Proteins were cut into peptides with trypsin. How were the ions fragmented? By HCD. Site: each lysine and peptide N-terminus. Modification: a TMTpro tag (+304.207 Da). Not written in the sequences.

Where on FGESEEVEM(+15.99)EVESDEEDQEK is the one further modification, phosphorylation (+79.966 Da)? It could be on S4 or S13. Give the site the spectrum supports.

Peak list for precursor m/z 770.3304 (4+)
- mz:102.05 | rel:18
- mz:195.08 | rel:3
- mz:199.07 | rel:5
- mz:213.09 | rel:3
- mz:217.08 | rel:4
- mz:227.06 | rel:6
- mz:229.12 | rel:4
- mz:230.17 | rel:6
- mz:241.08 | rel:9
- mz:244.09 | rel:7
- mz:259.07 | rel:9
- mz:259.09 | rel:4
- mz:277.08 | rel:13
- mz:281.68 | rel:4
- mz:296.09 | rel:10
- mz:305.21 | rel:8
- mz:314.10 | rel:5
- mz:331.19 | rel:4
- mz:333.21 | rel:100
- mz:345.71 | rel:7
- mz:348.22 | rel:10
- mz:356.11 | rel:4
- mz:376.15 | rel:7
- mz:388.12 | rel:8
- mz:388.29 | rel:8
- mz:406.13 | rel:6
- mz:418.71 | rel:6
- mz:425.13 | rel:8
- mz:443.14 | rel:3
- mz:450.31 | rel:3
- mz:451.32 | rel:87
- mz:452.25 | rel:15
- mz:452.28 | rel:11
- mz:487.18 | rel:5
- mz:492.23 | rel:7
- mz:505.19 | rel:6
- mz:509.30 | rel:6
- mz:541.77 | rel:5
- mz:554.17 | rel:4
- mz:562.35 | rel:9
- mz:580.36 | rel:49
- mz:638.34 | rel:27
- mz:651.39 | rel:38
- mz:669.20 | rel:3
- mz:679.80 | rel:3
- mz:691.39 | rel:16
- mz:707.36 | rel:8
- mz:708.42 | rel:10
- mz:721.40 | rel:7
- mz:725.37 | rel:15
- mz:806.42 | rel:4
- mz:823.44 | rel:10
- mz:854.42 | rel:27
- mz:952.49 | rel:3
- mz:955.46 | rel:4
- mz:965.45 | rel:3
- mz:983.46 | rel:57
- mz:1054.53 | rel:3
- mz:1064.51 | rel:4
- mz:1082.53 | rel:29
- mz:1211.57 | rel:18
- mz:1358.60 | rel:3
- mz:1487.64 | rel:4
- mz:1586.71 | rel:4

The modification is on S13: FGESEEVEM(+15.99)EVES(+79.97)DEEDQEK. b5+ at 854.42, b6+ at 983.46 and b7+ at 1082.53 can be explained by S13 but not by S4.

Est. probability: 99%
Marked peaks:
102.05: imm(E)
199.07: int ES-H2O
217.08: int ES
229.12: int EV
241.08: int EE-H2O
244.09: int DQ
259.07: int EM(+15.99)-H2O
259.09: int EE
277.08: int EM(+15.99)
281.68: y2-H2O++
305.21: whole tag
345.71: y3-H2O++
376.15: int VEM(+15.99)
388.12: int EM(+15.99)E-H2O
406.13: int EM(+15.99)E
451.32: y1+
452.28: b1+
505.19: int EVEM(+15.99)
509.30: b2+
562.35: y2-H2O+
580.36: y2+
638.34: b3+
691.39: y3-NH3+
707.36: b4-H2O+
708.42: y3+
725.37: b4+
806.42: y4-NH3+
823.44: y4+
854.42: b5+
952.49: y5+
955.46: a6+
965.45: b6-H2O+
983.46: b6+
1054.53: a7+
1064.51: b7-H2O+
1082.53: b7+
1211.57: b8+
1358.60: b9+
1487.64: b10+
1586.71: b11+